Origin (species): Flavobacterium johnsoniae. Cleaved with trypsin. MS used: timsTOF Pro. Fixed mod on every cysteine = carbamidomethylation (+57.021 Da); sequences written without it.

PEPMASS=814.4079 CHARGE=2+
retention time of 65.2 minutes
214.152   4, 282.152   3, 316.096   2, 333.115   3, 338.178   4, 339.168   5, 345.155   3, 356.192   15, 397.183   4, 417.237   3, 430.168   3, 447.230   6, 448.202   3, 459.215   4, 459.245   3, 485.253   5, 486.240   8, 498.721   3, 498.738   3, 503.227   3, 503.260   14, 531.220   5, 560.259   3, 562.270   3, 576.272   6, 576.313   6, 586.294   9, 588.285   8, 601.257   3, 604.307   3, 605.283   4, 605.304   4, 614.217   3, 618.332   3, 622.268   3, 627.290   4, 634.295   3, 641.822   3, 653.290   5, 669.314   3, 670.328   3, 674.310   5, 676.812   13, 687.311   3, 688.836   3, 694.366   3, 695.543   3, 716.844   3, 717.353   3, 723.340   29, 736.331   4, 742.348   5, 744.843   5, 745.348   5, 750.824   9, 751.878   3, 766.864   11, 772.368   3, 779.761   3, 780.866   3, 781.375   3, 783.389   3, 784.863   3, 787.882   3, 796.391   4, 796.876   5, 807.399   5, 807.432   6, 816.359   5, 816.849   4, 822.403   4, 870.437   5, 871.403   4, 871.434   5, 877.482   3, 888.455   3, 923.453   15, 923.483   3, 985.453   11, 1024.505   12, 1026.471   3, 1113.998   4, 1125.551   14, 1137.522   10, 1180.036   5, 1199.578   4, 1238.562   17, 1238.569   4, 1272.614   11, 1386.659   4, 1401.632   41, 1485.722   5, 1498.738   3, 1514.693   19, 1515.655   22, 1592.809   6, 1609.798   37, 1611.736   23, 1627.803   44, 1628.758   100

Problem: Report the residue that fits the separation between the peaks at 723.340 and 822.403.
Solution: Gap: 99.063 | Match: valine (V) | Residue mass: 99.068

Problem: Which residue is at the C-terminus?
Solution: That is arginine (R).

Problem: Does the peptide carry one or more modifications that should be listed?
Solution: No, none to report.

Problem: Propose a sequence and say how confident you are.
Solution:
- QINFTTTVFESQGR: 99%

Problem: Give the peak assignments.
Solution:
214.152 → a2
338.178 → b3-H2O
339.168 → b3-NH3
356.192 → b3
447.230 → y4
485.253 → b4-H2O
503.260 → b4
576.272 → y5
576.313 → a5
586.294 → b5-H2O
604.307 → b5
723.340 → y6
822.403 → y7
923.453 → y8
1024.505 → y9
1125.551 → y10
1272.614 → y11
1386.659 → y12
1627.803 → p

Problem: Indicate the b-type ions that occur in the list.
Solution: b3, b4 and b5.

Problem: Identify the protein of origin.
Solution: Gliding motility protein RemB (BKM63_09280, A0A1J7BT15), residues 294 to 307 (other genes whose proteins hold it: 1).